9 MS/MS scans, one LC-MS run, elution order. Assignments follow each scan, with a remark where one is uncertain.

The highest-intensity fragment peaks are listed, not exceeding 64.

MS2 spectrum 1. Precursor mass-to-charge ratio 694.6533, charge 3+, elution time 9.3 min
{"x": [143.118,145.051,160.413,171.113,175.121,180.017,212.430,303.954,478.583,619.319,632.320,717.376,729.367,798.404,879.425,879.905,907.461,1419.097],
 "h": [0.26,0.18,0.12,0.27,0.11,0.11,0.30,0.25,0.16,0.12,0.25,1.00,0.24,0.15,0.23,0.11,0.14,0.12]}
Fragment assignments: -
Top candidate: not identified

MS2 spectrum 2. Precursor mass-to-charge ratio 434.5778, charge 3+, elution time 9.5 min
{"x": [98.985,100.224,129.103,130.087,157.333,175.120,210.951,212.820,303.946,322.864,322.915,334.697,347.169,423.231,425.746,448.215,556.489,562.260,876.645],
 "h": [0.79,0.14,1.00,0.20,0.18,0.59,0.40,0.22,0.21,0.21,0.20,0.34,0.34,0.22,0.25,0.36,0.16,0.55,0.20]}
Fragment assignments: y1 +R 175.120, y3 +GD 347.169, y4 +T 448.215, y5 +N 562.260
Top candidate: KIKEIQNTGDR [90%]

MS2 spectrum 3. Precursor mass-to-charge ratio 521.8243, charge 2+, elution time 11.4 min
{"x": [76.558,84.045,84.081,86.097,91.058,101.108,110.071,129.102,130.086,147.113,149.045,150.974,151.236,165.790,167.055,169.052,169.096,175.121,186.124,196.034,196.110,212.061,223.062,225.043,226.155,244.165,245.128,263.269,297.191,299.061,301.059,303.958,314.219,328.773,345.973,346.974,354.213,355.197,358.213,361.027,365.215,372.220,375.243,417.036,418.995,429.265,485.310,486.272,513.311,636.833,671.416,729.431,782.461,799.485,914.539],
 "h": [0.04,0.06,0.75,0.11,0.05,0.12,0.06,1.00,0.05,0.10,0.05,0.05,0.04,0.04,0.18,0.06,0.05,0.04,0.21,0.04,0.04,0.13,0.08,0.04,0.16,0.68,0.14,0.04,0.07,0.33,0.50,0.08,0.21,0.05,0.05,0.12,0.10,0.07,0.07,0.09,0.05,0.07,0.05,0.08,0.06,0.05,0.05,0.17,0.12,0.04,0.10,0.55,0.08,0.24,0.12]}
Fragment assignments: y1 +K 147.113, y2 +P 244.165, y3 +Q 372.220, y4 +I 485.310, y6 +PF 729.431, y6(2+) 365.215, y7(2+) +K 429.265, y8 +G 914.539, b2 +KG 186.124, b3 +K 314.219, b6 +PFI 671.416, b7 +Q 799.485, y1-H2O 129.102, y1-NH3 130.086, y2-H2O 226.155, y3-H2O 354.213, y3-NH3 355.197, b2-NH3 169.096, b3-NH3 297.191, b7-NH3 782.461, a1 101.108, precursor-NH3(2+) 513.311, internal-PFI 358.213, internal-PFIQ 486.272, immonium Q-NH3 84.045, immonium K-NH3 84.081, immonium L/I 86.097
Top candidate: KGKPFIQPK [99%]

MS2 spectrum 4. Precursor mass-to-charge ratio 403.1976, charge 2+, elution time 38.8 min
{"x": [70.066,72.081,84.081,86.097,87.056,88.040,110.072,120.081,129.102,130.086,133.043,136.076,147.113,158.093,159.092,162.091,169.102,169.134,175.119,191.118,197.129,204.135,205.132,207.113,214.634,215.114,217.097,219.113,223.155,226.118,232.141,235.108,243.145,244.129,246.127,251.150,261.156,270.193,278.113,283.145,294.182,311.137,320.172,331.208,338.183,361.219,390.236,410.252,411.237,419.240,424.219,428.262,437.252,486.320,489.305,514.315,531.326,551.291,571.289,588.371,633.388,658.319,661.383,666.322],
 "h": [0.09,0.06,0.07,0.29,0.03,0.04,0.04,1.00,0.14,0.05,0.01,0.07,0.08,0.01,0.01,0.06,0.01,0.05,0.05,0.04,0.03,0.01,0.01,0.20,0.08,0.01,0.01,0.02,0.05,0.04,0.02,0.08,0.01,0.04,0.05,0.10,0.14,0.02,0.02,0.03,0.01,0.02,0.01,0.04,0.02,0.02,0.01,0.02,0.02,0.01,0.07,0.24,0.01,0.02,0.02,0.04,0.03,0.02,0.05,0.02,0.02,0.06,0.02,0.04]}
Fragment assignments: y1 +K 147.113, y2 +G 204.135, y3 +G 261.156, y1-H2O 129.102, y1-NH3 130.086, y3-H2O 243.145, y3-NH3 244.129, immonium P 70.066, immonium K-NH3 84.081, immonium L/I 86.097, immonium C(cam) 133.043
Top candidate: SLC[Carbamidomethyl]SPGGK [85%]

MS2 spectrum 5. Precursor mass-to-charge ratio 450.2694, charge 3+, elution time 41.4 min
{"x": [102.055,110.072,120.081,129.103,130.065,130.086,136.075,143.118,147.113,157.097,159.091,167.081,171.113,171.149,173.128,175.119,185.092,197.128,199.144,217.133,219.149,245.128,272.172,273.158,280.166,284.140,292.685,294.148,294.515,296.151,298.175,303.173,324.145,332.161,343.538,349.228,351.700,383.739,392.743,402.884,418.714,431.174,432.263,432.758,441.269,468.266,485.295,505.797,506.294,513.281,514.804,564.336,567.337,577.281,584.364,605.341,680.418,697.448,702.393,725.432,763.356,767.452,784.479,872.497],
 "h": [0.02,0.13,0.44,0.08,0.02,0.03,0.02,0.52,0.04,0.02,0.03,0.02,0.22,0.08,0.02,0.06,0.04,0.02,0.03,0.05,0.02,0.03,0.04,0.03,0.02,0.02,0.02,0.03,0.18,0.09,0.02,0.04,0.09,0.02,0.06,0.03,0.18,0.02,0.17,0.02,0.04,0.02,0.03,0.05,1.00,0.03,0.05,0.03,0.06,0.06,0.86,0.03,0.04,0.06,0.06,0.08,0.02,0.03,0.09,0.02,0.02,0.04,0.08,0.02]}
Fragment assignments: y1 +K 147.113, b2 +VV 199.144, b6 697.448, b6(2+) 349.228, b7 +S 784.479, b7(2+) 392.743, y1-H2O 129.103, y1-NH3 130.086, y10-NH3(2+) 567.337, b6-NH3 680.418, b7-NH3 767.452, b7-H2O(2+) 383.739, a2 171.149, immonium Y 136.075
Top candidate: VVQTLRSLYAAK [70%] / VVQTRLSLYAAK [15%]
The order of two neighbouring residues is in doubt.

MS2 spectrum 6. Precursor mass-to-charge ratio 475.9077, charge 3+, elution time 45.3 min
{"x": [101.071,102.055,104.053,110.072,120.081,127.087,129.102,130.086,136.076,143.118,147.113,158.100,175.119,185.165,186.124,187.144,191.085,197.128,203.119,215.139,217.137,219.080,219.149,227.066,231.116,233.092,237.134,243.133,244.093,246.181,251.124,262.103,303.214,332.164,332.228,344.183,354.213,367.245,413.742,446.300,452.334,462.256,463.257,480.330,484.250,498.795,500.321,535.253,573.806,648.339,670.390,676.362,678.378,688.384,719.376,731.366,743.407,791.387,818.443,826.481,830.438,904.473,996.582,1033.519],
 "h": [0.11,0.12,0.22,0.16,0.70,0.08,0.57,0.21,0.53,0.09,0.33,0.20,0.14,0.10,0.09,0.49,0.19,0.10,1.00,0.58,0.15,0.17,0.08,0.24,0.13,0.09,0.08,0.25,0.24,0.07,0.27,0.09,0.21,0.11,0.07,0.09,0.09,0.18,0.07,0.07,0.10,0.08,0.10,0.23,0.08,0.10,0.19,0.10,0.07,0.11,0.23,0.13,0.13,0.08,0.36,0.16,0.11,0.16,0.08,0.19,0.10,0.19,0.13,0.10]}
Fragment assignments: -
Top candidate: none found

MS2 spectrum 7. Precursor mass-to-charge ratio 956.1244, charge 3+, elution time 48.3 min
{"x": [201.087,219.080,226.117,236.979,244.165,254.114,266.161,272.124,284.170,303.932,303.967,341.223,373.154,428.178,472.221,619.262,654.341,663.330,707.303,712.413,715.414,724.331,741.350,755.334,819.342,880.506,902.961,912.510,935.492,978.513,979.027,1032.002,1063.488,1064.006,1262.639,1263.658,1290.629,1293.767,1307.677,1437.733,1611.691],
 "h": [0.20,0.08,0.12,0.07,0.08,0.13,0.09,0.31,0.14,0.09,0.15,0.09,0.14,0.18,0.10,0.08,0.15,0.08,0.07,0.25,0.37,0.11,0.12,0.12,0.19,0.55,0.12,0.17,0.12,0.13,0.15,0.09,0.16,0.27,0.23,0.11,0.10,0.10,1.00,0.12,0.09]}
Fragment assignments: y2 +HK 284.170, y6 712.413, y8 +PA 880.506, y12 1307.677, y12(2+) 654.341, y19(2+) 1063.488, b2 +EA 201.087, b3 +A 272.124, b7 741.350, y2-H2O 266.161, y12-NH3 1290.629, b3-H2O 254.114, b7-NH3 724.331, internal-M[Oxidation]A 219.080, internal-QP 226.117, internal-QPM[Oxidation] 373.154, internal-EPSN 428.178, internal-PM[Oxidation]QV 472.221
Top candidate: EAALNNQPM[Oxidation]QVM[Oxidation]AEPSNEPAPALFHK [90%]

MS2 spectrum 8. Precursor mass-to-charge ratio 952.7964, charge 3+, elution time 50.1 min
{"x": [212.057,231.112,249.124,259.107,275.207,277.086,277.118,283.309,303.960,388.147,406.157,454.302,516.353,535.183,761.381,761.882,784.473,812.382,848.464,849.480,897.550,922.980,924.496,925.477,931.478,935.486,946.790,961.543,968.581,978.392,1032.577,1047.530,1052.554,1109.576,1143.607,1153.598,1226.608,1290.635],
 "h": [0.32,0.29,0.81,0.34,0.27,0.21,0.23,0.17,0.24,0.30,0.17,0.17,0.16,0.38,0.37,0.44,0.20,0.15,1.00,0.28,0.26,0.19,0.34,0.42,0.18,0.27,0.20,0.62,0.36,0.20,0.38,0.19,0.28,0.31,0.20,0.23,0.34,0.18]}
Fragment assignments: y2 +KK 275.207, y4 +LQ 516.353, y7 +GM[Oxidation]Q 848.464, y8 +L 961.543, y9 +A 1032.577, y16(2+) 931.478, y22(2+) 1290.635, b2 +EF 277.118, b3 +E 406.157, y8-CH4SO 897.550, y9-CH4SO 968.581, y10-NH3 1143.607, y16-NH3(2+) 922.980, b2-H2O 259.107, b3-H2O 388.147, b4-H2O 535.183, b8-NH3 978.392, a2 249.124, precursor-H2O(3+) 946.790, internal-EM[Oxidation] 277.086
Top candidate: EFEM[Oxidation]SNLQSKIEDEQALGM[Oxidation]QLQKK [90%]

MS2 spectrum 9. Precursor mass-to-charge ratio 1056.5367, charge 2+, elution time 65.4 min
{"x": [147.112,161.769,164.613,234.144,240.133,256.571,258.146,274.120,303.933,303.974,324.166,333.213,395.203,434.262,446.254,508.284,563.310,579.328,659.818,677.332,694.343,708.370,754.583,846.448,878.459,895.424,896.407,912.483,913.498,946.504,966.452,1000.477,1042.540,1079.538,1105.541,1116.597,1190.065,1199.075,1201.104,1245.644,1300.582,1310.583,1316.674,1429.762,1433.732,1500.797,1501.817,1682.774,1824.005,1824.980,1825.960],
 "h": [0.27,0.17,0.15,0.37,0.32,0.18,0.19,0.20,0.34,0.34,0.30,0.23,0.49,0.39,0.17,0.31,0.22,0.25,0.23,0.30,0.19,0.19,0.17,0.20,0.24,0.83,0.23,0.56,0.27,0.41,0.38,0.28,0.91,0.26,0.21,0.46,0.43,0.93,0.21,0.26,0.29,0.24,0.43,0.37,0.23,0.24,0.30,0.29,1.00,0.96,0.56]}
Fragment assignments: -
Top candidate: none found

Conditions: Sample from Mus musculus. Tissue proteins run briefly into an SDS-PAGE gel, single band excised, trypsin digested; label-free shotgun LC-MS/MS on a Q Exactive HF; Mascot search against mouse SwissProt. Proteins were proteolysed with trypsin. Run on Q Exactive HF, fragmented with HCD.